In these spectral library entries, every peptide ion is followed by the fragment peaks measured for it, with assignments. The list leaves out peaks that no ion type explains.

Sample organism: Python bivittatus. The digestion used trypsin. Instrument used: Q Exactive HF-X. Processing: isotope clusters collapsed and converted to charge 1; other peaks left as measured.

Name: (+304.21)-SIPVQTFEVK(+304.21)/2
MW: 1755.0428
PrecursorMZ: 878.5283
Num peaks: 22
169.134 14 internal-PV-CO
197.129 12 internal-PV
305.214 30 whole tag
310.212 8 internal-IPV
325.187 20 internal-PVQ
364.251 10 a1
392.246 100 b1
451.320 64 y1
477.336 32 a2
487.320 19 b2-H2O
505.331 83 b2
550.388 27 y2
679.432 20 y3
701.452 17 b4
702.346 11 internal-PVQTFE
826.499 17 y4
829.511 14 b5
927.547 18 y5
1055.606 14 y6
1206.670 14 b8
1251.728 47 y8
1756.059 30 precursor
Reliability: secure

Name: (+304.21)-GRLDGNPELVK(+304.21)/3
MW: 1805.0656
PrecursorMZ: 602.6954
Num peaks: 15
305.215 27 whole tag
451.320 96 y1
550.389 35 y2
663.473 24 y3
746.448 69 b4
889.516 13 a6
889.570 17 y5
900.487 25 b6-NH3
917.514 39 b6
1115.613 35 a8
1143.607 100 b8
1228.693 18 a9
1256.691 55 b9
1327.765 20 a10
1355.761 38 b10
Reliability: secure

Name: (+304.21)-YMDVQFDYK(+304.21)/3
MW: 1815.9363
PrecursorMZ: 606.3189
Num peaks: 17
120.081 32 immonium F
136.076 23 immonium Y
228.134 3 internal-VQ
235.108 3 internal-FD-CO
263.102 3 internal-FD
305.214 9 whole tag
440.283 3 a1
451.320 41 y1
468.278 20 b1
599.318 12 b2
614.383 31 y2
714.345 100 b3
729.410 17 y3
785.419 4 a4
813.413 21 b4
876.478 12 y4
941.472 11 b5
Reliability: secure

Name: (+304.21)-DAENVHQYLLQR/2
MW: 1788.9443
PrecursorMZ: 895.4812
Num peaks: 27
110.072 2 immonium H
175.119 7 y1
305.214 2 whole tag
416.261 2 y3
420.241 10 b1
491.278 2 b2
529.346 2 y4
620.321 3 b3
692.409 4 y5
734.364 6 b4
805.438 2 a5
820.468 5 y6
833.432 6 b5
886.473 2 precursor-H2O(2+)
957.526 8 y7
970.490 6 b6
1056.594 3 y8
1098.549 9 b7
1153.610 2 y9-NH3
1170.638 7 y9
1233.619 2 a8
1261.612 9 b8
1299.680 3 y10
1370.718 22 y11
1374.696 6 b9
1487.781 2 b10
1789.951 100 precursor
Reliability: secure